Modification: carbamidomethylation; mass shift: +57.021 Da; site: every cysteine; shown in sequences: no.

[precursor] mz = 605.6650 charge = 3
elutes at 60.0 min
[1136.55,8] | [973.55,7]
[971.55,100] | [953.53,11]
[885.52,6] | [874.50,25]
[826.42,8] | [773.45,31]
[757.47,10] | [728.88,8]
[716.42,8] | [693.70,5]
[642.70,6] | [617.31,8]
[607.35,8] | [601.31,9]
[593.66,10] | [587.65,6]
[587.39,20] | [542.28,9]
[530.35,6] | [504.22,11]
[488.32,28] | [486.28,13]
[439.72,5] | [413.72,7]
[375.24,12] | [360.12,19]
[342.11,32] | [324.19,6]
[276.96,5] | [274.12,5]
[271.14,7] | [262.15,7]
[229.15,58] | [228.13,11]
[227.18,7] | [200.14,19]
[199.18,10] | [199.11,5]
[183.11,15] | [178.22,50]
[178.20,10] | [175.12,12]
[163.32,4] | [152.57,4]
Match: QVLCTK[GG]PTGEVLLSR
Confidence in the match: 99%
PTMs: a diglycine remnant of ubiquitin on K6
Formula: C77H135N23O25S
Calculated monoisotopic mass: 1813.9720 Da
Mass error: +0.6 ppm
Matched intensity: 56%
Bonds covered: 11 of 14
Protein: BBSome complex assembly protein BBS10 (BBS10, Q8TAM1)
Position in protein: 35-49
Observed mass: 1813.973 Da
Assignments: 971.55 (y9), 773.45 (y7), 488.32 (y4), 874.50 (y8), 587.39 (y5), 200.14 (a2), 486.28 (y9(2+)), 375.24 (y3), 175.12 (y1), 228.13 (b2), 953.53 (y9-18), 504.22 (int CTK[GG]), 199.18 (int LL-28), 716.42 (y6), 607.35 (y10(2+)), 826.42 (b6-18), 728.88 (y12-18(2+)), 617.31 (int LCTK[GG]), 262.15 (y2), 413.72 (b6-18(2+)), 227.18 (int LL), 324.19 (b3-17), 274.12 (int LC), 199.11 (int PT)

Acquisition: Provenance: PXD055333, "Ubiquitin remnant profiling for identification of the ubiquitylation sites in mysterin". In terms of species, the sample is from Homo sapiens. Experimental condition: strain: HEK293T; material: cells; genotype: mysterin RING finger mutant (H4014N) overexpression; extract: K-ε-GG ubiquitin remnant peptide enrichment. The enzyme used for digestion was trypsin. Setup: Orbitrap Fusion Lumos, HCD.